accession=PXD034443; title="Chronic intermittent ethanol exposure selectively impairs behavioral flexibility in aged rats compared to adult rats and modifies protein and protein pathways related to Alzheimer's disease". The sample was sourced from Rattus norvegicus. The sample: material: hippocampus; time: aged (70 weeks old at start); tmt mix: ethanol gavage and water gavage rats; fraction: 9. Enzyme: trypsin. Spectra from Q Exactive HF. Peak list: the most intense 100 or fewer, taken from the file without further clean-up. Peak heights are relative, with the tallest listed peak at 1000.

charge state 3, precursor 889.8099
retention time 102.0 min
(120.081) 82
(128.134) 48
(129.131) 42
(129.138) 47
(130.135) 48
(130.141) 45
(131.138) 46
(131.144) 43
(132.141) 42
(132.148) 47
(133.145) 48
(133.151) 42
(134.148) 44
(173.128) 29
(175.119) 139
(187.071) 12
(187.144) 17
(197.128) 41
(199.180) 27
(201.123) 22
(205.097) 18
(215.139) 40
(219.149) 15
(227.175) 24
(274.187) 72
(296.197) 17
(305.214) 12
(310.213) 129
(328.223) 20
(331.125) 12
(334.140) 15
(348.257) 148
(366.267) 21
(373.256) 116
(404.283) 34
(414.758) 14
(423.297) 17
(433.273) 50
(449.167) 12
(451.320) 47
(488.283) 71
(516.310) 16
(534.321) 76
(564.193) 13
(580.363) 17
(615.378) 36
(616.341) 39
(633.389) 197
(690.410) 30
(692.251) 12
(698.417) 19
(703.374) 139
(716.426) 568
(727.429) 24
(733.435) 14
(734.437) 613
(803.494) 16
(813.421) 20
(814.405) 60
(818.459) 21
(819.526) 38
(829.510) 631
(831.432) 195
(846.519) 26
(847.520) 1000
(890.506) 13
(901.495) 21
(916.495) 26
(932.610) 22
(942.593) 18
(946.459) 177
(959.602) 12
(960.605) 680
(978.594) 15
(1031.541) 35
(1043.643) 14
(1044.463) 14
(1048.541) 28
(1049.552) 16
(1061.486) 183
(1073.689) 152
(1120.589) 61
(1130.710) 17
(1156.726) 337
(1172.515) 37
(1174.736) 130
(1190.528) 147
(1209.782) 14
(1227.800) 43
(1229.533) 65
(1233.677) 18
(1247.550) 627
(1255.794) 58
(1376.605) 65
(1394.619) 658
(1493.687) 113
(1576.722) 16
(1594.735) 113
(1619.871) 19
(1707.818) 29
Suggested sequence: (+304.21)-QTVTLLLTVFGEDDQSQDVVR
P(correct): 99%
Alternatives: n/a
Modified residues: a TMTpro tag on the N-terminus
Theoretical neutral mass: 2666.4088 Da
Precursor mass error: -0.3 ppm
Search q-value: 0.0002
Order not shown by the fragments: none
Peak labels: [(175.119, "y1+ +R"), (274.187, "y2+ +V"), (373.256, "y3+ +V"), (488.283, "y4+ +D"), (616.341, "y5+ +Q"), (703.374, "y6+ +S"), (831.432, "y7+ +Q"), (946.459, "y8+ +D"), (1061.486, "y9+ +D"), (1190.528, "y10+ +E"), (1247.550, "y11+ +G"), (1394.619, "y12+ +F"), (1493.687, "y13+ +V"), (1594.735, "y14+ +T"), (1707.818, "y15+ +L"), (433.273, "b1+ +(+304.21)-Q"), (534.321, "b2+ +T"), (633.389, "b3+ +V"), (734.437, "b4+ +T"), (847.520, "b5+ +L"), (960.605, "b6+ +L"), (1073.689, "b7+ +L"), (1174.736, "b8+ +T"), (813.421, "y7-H2O+"), (814.405, "y7-NH3+"), (1044.463, "y9-NH3+"), (1172.515, "y10-H2O+"), (1229.533, "y11-H2O+"), (1376.605, "y12-H2O+"), (1576.722, "y14-H2O+"), (516.310, "b2-H2O+"), (615.378, "b3-H2O+"), (716.426, "b4-H2O+"), (829.510, "b5-H2O+"), (942.593, "b6-H2O+"), (1156.726, "b8-H2O+"), (1255.794, "b9-H2O+"), (819.526, "a5+"), (932.610, "a6+"), (173.128, "int(TV-CO)"), (187.071, "int(GE)"), (187.144, "int(TL-CO)"), (197.128, "int(TL-H2O)"), (199.180, "int(LL-CO)"), (201.123, "int(TV)"), (205.097, "int(FG)"), (215.139, "int(TL)"), (227.175, "int(LL)"), (310.213, "int(TLL-H2O)"), (328.223, "int(TLL)"), (331.125, "int(DQS)"), (334.140, "int(FGE)"), (449.167, "int(FGED)"), (120.081, "immonium F"), (305.214, "cleaved tag"), (128.134, "tag reporter"), (129.131, "tag reporter"), (129.138, "tag reporter"), (130.135, "tag reporter"), (130.141, "tag reporter"), (131.138, "tag reporter"), (131.144, "tag reporter"), (132.141, "tag reporter"), (132.148, "tag reporter"), (133.145, "tag reporter"), (133.151, "tag reporter"), (134.148, "tag reporter")]